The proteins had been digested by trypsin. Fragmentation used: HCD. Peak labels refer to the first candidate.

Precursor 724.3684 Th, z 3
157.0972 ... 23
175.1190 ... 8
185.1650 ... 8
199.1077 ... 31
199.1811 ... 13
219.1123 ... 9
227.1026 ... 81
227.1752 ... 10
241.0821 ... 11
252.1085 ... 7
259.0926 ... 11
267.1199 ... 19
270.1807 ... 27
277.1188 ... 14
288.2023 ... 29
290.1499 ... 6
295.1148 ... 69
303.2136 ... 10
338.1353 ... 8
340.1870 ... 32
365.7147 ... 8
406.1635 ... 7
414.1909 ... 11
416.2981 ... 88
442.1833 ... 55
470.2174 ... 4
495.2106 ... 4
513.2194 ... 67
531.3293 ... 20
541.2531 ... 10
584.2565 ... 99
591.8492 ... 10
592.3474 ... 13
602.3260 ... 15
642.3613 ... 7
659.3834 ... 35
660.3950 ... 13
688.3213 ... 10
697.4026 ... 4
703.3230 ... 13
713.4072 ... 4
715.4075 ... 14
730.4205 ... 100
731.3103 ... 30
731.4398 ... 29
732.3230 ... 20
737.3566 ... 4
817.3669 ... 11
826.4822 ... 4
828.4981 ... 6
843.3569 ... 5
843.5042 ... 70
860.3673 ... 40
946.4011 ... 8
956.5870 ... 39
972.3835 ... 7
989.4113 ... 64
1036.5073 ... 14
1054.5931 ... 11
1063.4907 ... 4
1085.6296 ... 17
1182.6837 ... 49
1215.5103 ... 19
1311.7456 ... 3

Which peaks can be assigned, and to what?
y2 303.2136, y3 416.2981, y4 531.3293, y5 659.3834, y6 730.4205, y6^2+ 365.7147, y7 843.5042, y8 956.5870, y9 1085.6296, y10 1182.6837, y10^2+ 591.8492, b3 295.1148, b4 442.1833, b5 513.2194, b6 584.2565, b8 860.3673, b9 989.4113, b9^2+ 495.2106, b11 1215.5103, y5-NH3 642.3613, y7-NH3 826.4822, a3 267.1199, a4 414.1909, int EP-CO 199.1077, int LL-CO 199.1811, int FA 219.1123, int EP 227.1026, int LL 227.1752, int EE-H2O 241.0821, int EE 259.0926, int FE 277.1188, int FAA 290.1499, int PEL 340.1870, int FEE 406.1635, y10^2+ isotope 592.3474

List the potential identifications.
[+43.0058]-GGHFAAFEEPELLAQDIRK [99%]